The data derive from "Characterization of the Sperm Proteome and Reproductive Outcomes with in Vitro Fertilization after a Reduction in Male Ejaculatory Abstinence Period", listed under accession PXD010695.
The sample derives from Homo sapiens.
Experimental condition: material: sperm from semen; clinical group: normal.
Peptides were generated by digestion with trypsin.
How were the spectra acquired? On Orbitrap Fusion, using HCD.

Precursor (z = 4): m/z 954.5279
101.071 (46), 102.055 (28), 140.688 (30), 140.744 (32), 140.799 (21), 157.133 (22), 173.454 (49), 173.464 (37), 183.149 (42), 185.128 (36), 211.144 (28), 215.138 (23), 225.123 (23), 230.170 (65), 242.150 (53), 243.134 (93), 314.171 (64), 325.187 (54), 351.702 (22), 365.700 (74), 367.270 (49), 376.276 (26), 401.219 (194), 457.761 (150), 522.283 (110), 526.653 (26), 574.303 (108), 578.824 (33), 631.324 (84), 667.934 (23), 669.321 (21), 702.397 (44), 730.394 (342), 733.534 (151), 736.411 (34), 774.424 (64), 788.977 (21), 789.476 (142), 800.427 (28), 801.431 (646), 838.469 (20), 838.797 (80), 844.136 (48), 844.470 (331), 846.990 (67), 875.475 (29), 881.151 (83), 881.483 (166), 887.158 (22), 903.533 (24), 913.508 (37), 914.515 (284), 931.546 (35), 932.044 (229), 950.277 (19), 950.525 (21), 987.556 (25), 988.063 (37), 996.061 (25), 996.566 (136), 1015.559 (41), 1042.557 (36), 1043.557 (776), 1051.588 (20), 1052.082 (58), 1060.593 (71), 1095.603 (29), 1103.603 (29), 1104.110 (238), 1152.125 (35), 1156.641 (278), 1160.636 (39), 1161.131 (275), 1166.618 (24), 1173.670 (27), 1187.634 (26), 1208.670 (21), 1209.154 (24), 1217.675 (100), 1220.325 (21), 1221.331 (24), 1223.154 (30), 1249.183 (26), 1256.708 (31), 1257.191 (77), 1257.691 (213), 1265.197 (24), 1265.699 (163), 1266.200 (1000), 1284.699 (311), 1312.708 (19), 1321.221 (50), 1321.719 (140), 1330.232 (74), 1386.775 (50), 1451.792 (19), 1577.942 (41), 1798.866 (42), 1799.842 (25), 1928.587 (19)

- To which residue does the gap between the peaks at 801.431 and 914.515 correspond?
  Delta = 113.084; match: leucine or isoleucine (L/I) (residue mass 113.084).

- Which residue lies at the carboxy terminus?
  It is lysine (K).

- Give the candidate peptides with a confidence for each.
  [TMT6plex]-TQDGVALEIQPLNSQEGIDNEEK[TMT6plex]DK[TMT6plex]K[TMT6plex] (99%)

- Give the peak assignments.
  1266.200 y16++, 1043.557 b8, 801.431 b6, 730.394 b5, 844.470 y16+++, 1284.699 b10, 914.515 b7, 1156.641 b9, 1161.131 y14++, 1104.110 y13++, 932.044 y10++, 1257.691 y16-NH3++, 733.534 y2, 789.476 y7++, 1321.719 y17-NH3++, 996.566 y11++, 574.303 b3, 1217.675 y15++, 243.134 int LE, 631.324 b4, 1257.191 y16-H2O++, 1330.232 y17++, 1060.593 y12++, 846.990 y8++, 230.170 intact tag, 314.171 int ALE, 774.424 y14+++, 1052.082 y12-NH3++, 325.187 int PLN, 242.150 int IQ, 1321.221 y17-H2O++, 1386.775 y18++, 367.270 y2++, 101.071 immonium Q, 702.397 a5, 183.149 int PL-CO, 1015.559 a8, 1577.942 y7, 988.063 y11-H2O++ isotope, 185.128 int AL, 1152.125 y14-H2O++, 736.411 y13+++, 1256.708 a10, 1095.603 y13-NH3++, 211.144 int PL, 102.055 immonium E, 526.653 y7+++, 376.276 y1, 987.556 y11-H2O++, 1209.154 y15-NH3++, 903.533 y9++, 667.934 y5++, 215.138 int LE-CO, 225.123 int LE-H2O, 157.133 int AL-CO, 887.158 y17+++, 1208.670 y15-H2O++, 669.321 int PLNSQE, 950.525 parent-NH3++++ isotope, 1051.588 y12-H2O++, 950.277 parent-NH3++++

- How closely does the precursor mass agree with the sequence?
  The expected m/z is 954.5266, making the error +1.4 ppm.

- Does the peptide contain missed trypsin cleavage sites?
  2 found, after K23 and K25.

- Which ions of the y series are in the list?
  y1, y2, y5, y7, y8, y9, y10, y11, y12, y13, y14, y15, y16, y17 and y18.

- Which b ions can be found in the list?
  b3, b4, b5, b6, b7, b8, b9 and b10.